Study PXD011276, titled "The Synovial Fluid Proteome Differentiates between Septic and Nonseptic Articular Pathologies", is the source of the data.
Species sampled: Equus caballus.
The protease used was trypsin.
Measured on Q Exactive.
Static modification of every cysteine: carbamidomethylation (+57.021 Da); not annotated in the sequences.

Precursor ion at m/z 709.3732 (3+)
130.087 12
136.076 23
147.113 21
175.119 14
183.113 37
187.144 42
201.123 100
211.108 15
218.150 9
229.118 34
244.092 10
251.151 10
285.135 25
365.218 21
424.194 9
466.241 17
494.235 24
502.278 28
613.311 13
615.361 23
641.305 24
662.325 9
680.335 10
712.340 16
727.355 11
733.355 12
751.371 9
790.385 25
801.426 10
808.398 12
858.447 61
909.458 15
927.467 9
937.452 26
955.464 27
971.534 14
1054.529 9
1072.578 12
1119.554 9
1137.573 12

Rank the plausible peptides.
- EVVTNHAGFVTIGADLHFAK: 99%

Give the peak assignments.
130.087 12 y1-NH3
136.076 23 ?
147.113 21 y1
175.119 14 ?
183.113 37 y3++
187.144 42 ?
201.123 100 a2
211.108 15 b2-H2O
218.150 9 y2
229.118 34 b2
244.092 10 GAD internal
251.151 10 LH internal
285.135 25 HF internal
365.218 21 y3
424.194 9 TNHA internal
466.241 17 ?
494.235 24 ?
502.278 28 y4
613.311 13 ?
615.361 23 y5
641.305 24 ?
662.325 9 b6-H2O
680.335 10 b6
712.340 16 ?
727.355 11 ?
733.355 12 ?
751.371 9 b7
790.385 25 b8-H2O
801.426 10 y7
808.398 12 b8
858.447 61 y8
909.458 15 ?
927.467 9 a9
937.452 26 b9-H2O
955.464 27 b9
971.534 14 y9
1054.529 9 b10
1072.578 12 y10
1119.554 9 ?
1137.573 12 b11-H2O

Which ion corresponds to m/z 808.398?
The peak at m/z 808.398 belongs to b8, i.e. the first 8 residues (EVVTNHAG), charge 1+.